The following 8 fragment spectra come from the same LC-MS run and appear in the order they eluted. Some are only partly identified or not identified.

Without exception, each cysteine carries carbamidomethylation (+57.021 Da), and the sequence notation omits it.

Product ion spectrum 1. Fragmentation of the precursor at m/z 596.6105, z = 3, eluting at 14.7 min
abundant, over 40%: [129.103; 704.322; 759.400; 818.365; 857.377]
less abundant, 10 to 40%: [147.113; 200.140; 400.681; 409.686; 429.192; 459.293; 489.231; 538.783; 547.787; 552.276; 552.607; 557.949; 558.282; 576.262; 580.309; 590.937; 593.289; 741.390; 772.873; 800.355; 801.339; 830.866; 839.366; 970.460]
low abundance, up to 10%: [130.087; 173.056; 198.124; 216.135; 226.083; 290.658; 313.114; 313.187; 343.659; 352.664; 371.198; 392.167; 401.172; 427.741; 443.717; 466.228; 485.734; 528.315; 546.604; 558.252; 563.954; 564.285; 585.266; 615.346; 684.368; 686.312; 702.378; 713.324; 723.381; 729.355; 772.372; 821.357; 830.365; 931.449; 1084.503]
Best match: KSTGDSQNLGSSS[Phospho]PSKK (fairly high)
PTMs: phosphorylation on S13; Mass error: -0.1 ppm; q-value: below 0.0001; From protein: Growth arrest-specific protein 7 (GAS7, O60861); Protein's organism: Homo sapiens
Fragment matches:
b(8): 818.365
y(8): 857.377
y(1)-H2O: 129.103
b(7): 704.322
y(8)-H3PO4: 759.400
y(4): 459.293
b(8)^2: 409.686
y(7): 800.355
b(8)-NH3: 801.339
b(5): 489.231
y(8)-H2O: 839.366
y(1): 147.113
parent-NH3^3: 590.937
b(6): 576.262
y(9): 970.460
b(16)-H3PO4^2 isotope: 772.873
y(7)^2: 400.681
y(16)^2 isotope: 830.866
y(8)^2: 429.192
parent-H3PO4^3 isotope: 564.285
b(9)^2: 466.228
y(6): 713.324
b(9): 931.449
b(8)-NH3^2: 401.172
b(2): 216.135
b(7)-H2O^2: 343.659
y(9)^2: 485.734
y(7)-H3PO4: 702.378
y(16)^2: 830.365
y(7)-NH3^2: 392.167
b(16)-H3PO4^2: 772.372
int PSK: 313.187
b(7)-H2O: 686.312
b(2)-H2O: 198.124
y(6)-H3PO4: 615.346
parent-H3PO4^3: 563.954
int GD: 173.056
y(1)-NH3: 130.087
b(7)^2: 352.664
b(6)-H2O: 558.252
y(10): 1084.503
y(5)-H3PO4: 528.315
b(16)^2: 821.357

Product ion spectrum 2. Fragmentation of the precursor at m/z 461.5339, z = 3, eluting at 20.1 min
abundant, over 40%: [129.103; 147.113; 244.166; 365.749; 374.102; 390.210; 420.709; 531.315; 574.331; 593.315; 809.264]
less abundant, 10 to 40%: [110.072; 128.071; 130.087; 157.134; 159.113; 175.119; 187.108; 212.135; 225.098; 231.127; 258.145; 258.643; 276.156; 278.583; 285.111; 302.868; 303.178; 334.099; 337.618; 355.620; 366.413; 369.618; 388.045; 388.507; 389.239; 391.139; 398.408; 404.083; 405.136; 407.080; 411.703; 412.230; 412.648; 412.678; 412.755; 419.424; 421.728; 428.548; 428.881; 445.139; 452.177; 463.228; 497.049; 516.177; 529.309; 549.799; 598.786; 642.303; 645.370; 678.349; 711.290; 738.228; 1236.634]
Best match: SM[Oxidation]S[Phospho]HQAAIASQR (low); or S[Phospho]M[Oxidation]SHQAAIASQR (low)
Positional isomers that this scan does not fully resolve.
From protein: Vacuolar protein sorting-associated protein 26B (VPS26B, Q4G0F5); Protein's organism: Homo sapiens
Fragment matches under the best match:
y(5): 574.331
y(3): 390.210
b(7): 809.264
b(6)^2: 369.618
y(1): 175.119
y(6): 645.370
b(7)-H3PO4: 711.290
immonium H: 110.072
b(5)^2: 334.099
b(6): 738.228
b(7)^2: 405.136
y(4)^2: 231.127
y(2): 303.178
b(5)-H3PO4^2: 285.111

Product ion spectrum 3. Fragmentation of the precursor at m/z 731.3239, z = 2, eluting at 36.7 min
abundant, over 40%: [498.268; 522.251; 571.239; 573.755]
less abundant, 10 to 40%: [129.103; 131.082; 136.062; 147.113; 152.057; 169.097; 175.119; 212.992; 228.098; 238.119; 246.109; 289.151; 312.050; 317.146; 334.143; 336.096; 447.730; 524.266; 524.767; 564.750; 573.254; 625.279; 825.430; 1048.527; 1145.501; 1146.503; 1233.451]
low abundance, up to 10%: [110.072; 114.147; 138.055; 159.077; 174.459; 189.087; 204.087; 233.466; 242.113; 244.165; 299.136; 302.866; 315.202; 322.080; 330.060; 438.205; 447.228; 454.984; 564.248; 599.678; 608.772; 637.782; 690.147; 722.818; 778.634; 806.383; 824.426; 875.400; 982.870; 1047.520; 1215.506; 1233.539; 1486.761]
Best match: TSGAPGS[Phospho]PQTPPER (high)
PTMs: phosphorylation on S7; Mass error: +2.4 ppm; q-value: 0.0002; From protein: Protein HEXIM2 (HEXIM2, Q96MH2); Protein's organism: Homo sapiens
Fragment matches:
y(4): 498.268
y(10)^2: 573.254
b(4): 317.146
a(4): 289.151
b(3): 246.109
y(10): 1145.501
y(1): 175.119
b(3)-H2O: 228.098
y(10)-H3PO4^2: 524.266
y(8)-H3PO4^2: 447.228
y(7): 824.426
int PGS[Phospho]: 322.080
b(4)-H2O: 299.136
b(2): 189.087
y(11)^2: 608.772
y(10)-H2O^2: 564.248
y(10)-H3PO4: 1047.520

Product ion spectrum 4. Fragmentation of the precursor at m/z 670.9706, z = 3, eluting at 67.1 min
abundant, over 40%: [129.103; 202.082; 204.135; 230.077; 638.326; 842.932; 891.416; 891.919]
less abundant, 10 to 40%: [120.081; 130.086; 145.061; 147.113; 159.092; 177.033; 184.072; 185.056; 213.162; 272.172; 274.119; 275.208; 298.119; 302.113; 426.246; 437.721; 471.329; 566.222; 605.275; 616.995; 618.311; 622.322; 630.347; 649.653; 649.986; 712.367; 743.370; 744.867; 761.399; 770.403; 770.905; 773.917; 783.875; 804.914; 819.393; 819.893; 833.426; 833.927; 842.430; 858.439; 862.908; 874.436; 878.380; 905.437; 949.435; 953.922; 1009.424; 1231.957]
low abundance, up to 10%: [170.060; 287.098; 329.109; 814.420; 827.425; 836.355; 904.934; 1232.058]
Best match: NDGSAERPYFMSST[Phospho]LKK (low); or NDGSAERPYFMS[Phospho]STLKK (very low); or NDGSAERPYFMSS[Phospho]TLKK (very low)
Positional isomers that this scan does not fully resolve.
From protein: Choline transporter-like protein 2 (SLC44A2, Q8IWA5); Protein's organism: Homo sapiens
Fragment matches under the best match:
y(1)-H2O: 129.103
y(15)^2 isotope: 891.919
b(2): 230.077
y(5)-H2O: 638.326
y(15)-H3PO4^2 isotope: 842.932
a(2): 202.082
y(15)^2: 891.416
y(15)-H3PO4^2: 842.430
y(6): 743.370
y(13)^2 isotope: 819.893
y(13)^2: 819.393
y(1): 147.113
y(2): 275.208
immonium F: 120.081
y(13)-H3PO4^2 isotope: 770.905
y(1)-NH3: 130.086
y(13)-H3PO4^2: 770.403
y(14)^2: 862.908
y(4)-H3PO4: 471.329
y(12)^2: 783.875
b(3): 287.098

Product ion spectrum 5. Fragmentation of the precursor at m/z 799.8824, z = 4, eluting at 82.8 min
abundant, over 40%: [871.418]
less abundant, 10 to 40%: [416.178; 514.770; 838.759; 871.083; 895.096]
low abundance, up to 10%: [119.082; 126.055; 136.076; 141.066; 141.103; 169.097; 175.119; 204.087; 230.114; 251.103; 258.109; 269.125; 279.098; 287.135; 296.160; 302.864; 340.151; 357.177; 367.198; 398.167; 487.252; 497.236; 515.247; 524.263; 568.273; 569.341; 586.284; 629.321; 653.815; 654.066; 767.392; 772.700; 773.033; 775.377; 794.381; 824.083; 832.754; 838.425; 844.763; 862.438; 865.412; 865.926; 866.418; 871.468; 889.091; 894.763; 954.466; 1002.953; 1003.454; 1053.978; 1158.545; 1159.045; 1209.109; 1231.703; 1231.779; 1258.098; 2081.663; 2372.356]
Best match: GTQEVAPPTPLTPTSHTANTS[Phospho]PRPVSGMER (low); or GTQEVAPPTPLTPTS[Phospho]HTANTSPRPVSGMER (very low); or GTQEVAPPTPLTPT[Phospho]SHTANTSPRPVSGMER (very low); or GTQEVAPPTPLTPTSHT[Phospho]ANTSPRPVSGMER (very low)
Positional isomers that this scan does not fully resolve.
Fragment matches under the best match:
y(24)^3: 871.083
y(9)^2: 514.770
y(25)^3 isotope: 895.096
b(4): 416.178
b(6): 586.284
b(6)-H2O: 568.273
y(21)^2 isotope: 1159.045
int PPT: 296.160
b(5): 515.247
b(5)-H2O: 497.236
y(25)^3: 894.763
b(3)-H2O: 269.125
int QEV: 357.177
y(18)^2 isotope: 1003.454
b(2)-H2O: 141.066
y(7): 775.377
y(1): 175.119
int APPT: 367.198
b(3): 287.135
b(4)-H2O: 398.167
y(21)^3: 772.700
y(21)^2: 1158.545
y(18)^2: 1002.953
a(5): 487.252

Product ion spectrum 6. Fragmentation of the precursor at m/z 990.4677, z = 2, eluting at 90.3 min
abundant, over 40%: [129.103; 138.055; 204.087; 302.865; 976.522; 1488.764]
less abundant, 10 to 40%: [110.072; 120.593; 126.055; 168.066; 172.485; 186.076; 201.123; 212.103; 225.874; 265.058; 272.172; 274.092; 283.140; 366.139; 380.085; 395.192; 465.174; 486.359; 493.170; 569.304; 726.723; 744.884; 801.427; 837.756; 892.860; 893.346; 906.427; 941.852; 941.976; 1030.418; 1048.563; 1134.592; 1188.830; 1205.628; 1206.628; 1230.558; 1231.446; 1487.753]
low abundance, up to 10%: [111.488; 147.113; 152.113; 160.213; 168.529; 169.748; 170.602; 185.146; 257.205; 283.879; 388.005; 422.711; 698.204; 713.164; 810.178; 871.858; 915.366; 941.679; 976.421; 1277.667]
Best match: S[Phospho]PDLPNAASAPPAAAPEAPR (fairly high)
PTMs: phosphorylation on S1; Mass error: +3.0 ppm; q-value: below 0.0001; From protein: Protein phosphatase 1J (PPM1J, Q5JR12); Protein's organism: Homo sapiens
Fragment matches:
y(10): 976.522
y(5): 569.304
b(2): 265.058
b(4)-H3PO4: 395.192
y(12): 1134.592
int PNA: 283.140
y(13): 1205.628
b(3): 380.085
b(4): 493.170
a(4): 465.174
y(2): 272.172
y(16): 1487.753
b(10)-H3PO4: 906.427
b(9)-H2O: 915.366

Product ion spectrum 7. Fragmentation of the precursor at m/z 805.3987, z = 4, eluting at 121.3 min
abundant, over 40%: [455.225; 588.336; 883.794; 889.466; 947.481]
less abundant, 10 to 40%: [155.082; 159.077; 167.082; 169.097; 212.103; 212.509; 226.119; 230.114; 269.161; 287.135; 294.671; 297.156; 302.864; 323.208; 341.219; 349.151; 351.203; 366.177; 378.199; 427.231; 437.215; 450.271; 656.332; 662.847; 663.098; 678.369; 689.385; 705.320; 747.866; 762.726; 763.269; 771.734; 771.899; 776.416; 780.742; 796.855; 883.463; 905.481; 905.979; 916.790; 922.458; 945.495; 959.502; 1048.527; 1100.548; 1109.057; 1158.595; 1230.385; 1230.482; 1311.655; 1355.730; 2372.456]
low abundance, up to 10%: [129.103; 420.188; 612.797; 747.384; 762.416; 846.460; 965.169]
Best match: ASAGPAPGPVVTAEGLHPSLPS[Phospho]PTGNSTPLGSSK (fairly high)
PTMs: phosphorylation on S22; Mass error: +0.0 ppm; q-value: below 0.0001; From protein: TBC1 domain family member 10B (TBC1D10B, Q4KMP7); Protein's organism: Homo sapiens
Fragment matches:
y(6): 588.336
b(6): 455.225
y(10): 947.481
b(6)-H2O: 437.215
y(8): 776.416
int AGPA: 297.156
b(4): 287.135
y(14)-H3PO4^2: 656.332
y(7): 689.385
b(3)-H2O: 212.103
int AGP: 226.119
b(20)^2 isotope: 905.979
b(5)-H2O: 366.177
b(20)^2: 905.481
y(11): 1048.527
a(6): 427.231
y(24)-H3PO4^2: 1158.595
y(4): 378.199
y(14)-H3PO4: 1311.655
b(3): 230.114
y(6)^2: 294.671
int PA: 169.097
y(14)^2: 705.320
y(23)-H3PO4^2: 1109.057
int PGPVV: 450.271
int GP: 155.082
int PGPV: 351.203
b(2): 159.077
y(1)-H2O: 129.103

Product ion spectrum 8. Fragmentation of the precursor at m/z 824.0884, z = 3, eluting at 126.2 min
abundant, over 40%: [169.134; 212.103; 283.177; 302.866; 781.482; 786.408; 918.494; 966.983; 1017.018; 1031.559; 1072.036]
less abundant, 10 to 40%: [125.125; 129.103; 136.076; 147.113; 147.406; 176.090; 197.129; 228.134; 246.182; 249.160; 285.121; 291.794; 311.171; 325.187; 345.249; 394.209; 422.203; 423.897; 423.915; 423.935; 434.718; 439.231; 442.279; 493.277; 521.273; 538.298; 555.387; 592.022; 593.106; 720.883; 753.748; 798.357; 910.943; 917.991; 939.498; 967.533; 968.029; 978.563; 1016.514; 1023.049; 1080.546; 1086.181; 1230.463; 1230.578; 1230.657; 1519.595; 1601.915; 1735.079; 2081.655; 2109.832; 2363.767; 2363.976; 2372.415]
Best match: GGPVQVLEDEELKS[Phospho]QPEPLVVK (fairly high)
PTMs: phosphorylation on S14; Mass error: +1.2 ppm; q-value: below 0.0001; From protein: Methanethiol oxidase (SELENBP1, Q13228); Protein's organism: Homo sapiens
Fragment matches:
a(4): 283.177
b(3): 212.103
y(16)^2: 966.983
y(18)-NH3^2: 1072.036
y(18)-H3PO4^2: 1031.559
y(16)-H3PO4^2 isotope: 918.494
y(7): 781.482
y(5): 555.387
y(17)^2: 1016.514
y(17)-H3PO4^2 isotope: 968.029
b(4): 311.171
y(17)-H3PO4^2: 967.533
y(1)-H2O: 129.103
y(16)-H3PO4^2: 917.991
b(6)-NH3: 521.273
y(18)^2: 1080.546
y(1): 147.113
int PVQ: 325.187
b(5): 439.231
b(6): 538.298
b(5)-NH3: 422.203
y(3): 345.249
y(2): 246.182
y(9)-H3PO4: 978.563

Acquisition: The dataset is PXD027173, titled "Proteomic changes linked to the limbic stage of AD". The biological material was derived from Homo sapiens. Cryostat sections lysed in SDS/DTT, alkylated, ethanol precipitated; lysines chemically acetylated with NAS-d3 for global/acetylome, or Fe(III)-IMAC phosphopeptide enrichment; tryptic digestion; nanoLC C18 on Q Exactive HF-X, top20 or top15 DDA. Experimental condition: material: brain tissue, entorhinal cortex; clinical group: Alzheimer's disease (Braak stage III-IV); extract: Fe(III)-IMAC phosphopeptide enrichment. The proteins underwent trypsin digestion. Fragmentation was carried out by HCD.